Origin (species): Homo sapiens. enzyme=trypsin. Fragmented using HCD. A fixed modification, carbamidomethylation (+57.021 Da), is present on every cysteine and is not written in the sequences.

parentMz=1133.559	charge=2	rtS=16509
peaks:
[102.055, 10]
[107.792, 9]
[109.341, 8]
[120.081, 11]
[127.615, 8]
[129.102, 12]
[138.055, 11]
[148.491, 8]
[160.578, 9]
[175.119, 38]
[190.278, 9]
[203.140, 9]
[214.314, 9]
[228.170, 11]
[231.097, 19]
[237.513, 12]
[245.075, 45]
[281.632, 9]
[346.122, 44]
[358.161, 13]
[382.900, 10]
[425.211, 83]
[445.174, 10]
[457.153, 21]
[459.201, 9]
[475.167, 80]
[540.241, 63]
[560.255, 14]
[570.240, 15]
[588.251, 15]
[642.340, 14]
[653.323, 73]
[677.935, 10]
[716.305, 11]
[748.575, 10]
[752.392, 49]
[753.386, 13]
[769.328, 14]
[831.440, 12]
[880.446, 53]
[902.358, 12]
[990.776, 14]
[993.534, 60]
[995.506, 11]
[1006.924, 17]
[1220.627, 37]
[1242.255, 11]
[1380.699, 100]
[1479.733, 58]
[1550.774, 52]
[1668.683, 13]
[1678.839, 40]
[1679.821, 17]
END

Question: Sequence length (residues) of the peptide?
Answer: The peptide is 19 residues long.

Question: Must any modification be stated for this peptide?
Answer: None.

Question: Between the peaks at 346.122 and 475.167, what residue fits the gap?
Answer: Subtraction gives 129.045, which matches the residue mass of glutamate (E) (129.043).

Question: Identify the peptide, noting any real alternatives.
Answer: TEDEIQAVCNILQVLDSYR (secure)

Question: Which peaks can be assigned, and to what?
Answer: y1+ (175.119) | y3+ (425.211) | y4+ (540.241) | y5+ (653.323) | y6+ (752.392) | y7+ (880.446) | y8+ (993.534) | y11+ (1380.699) | y12+ (1479.733) | y13+ (1550.774) | y14+ (1678.839) | b2+ (231.097) | b3+ (346.122) | b4+ (475.167) | b5+ (588.251) | b6+ (716.305) | b4-H2O+ (457.153) | b5-H2O+ (570.240) | b7-H2O+ (769.328) | a5+ (560.255) | int(ED) (245.075) | int(DEI) (358.161) | int(QAVC) (459.201) | immonium E (102.055)